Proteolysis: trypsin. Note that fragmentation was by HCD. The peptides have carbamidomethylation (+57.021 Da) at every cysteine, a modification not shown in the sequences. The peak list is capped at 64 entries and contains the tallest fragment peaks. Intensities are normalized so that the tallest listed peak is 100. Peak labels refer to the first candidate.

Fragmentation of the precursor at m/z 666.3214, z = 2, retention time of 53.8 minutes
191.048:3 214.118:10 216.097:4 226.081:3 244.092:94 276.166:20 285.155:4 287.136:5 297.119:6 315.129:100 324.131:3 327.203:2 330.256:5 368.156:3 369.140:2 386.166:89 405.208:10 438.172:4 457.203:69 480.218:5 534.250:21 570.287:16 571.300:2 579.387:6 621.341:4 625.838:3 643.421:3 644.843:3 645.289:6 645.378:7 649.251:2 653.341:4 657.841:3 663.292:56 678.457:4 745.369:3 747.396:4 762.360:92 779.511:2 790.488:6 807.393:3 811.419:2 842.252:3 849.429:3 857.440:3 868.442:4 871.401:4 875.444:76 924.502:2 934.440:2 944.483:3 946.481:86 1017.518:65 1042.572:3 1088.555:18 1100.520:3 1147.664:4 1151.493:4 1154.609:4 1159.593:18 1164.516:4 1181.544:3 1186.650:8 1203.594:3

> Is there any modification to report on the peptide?
Yes, the peptide bears carbamylation on the N-terminus.

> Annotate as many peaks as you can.
276.166 y(2)+ +TR | 405.208 y(3)+ +E | 534.250 y(4)+ +E | 663.292 y(5)+ +E | 762.360 y(6)+ +V | 875.444 y(7)+ +L | 946.481 y(8)+ +A | 1017.518 y(9)+ +A | 1088.555 y(10)+ +A | 1159.593 y(11)+ +A | 244.092 b(2)+ +(+43.01)-EA | 315.129 b(3)+ +A | 386.166 b(4)+ +A | 457.203 b(5)+ +A | 570.287 b(6)+ +L | 857.440 y(7)-H2O+ | 571.300 y(11)-H2O++ | 226.081 b(2)-H2O+ | 297.119 b(3)-H2O+ | 368.156 b(4)-H2O+ | 216.097 a(2)+ | 287.136 a(3)+ | 214.118 internal AAA | 285.155 internal AAAA | 327.203 internal AAAL

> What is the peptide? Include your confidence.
{"(+43.01)-EAAAALVEEETR": "99%"}

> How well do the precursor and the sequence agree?
The m/z should be 666.3255 in theory, so the error is -6.2 ppm.

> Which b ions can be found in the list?
b2, b3, b4, b5 and b6.